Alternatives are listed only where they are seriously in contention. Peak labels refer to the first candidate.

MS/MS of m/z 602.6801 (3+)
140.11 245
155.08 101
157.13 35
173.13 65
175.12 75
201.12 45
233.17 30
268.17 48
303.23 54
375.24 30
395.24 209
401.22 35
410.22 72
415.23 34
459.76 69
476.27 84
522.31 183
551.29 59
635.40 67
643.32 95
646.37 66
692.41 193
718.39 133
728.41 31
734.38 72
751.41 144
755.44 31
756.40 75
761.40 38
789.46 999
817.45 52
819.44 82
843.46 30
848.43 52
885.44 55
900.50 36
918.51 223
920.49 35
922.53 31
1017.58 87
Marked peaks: {"175.12": "y1", "375.24": "y3", "522.31": "y4", "635.40": "y5", "692.41": "y6", "789.46": "y7", "395.24": "y7++", "201.12": "b2", "734.38": "b7", "918.51": "b8", "459.76": "b8++", "1017.58": "b9", "900.50": "b8-H2O", "173.13": "a2", "155.08": "int. PG", "268.17": "int. PGI", "415.23": "int. PGIF", "718.39": "int. PHGLEK[Propionyl]"}
Candidate peptides:
- VTPHGLEK[Propionyl]VPGIFISR | probable
PTMs: propionylation on K8; Chemical formula: C84H136N22O22; Theoretical neutral mass: 1805.0200 Da; Precursor error: -0.8 ppm; Intensity explained: 65%; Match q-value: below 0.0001; Order taken from the database: V1-T2, P3-E7, I14-S15

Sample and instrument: Sample: Homo sapiens. Sample details: strain: U2OS; material: cells (histone gel bands from total extract). enzyme=trypsin. Spectra from Q Exactive HF, fragmentation method HCD.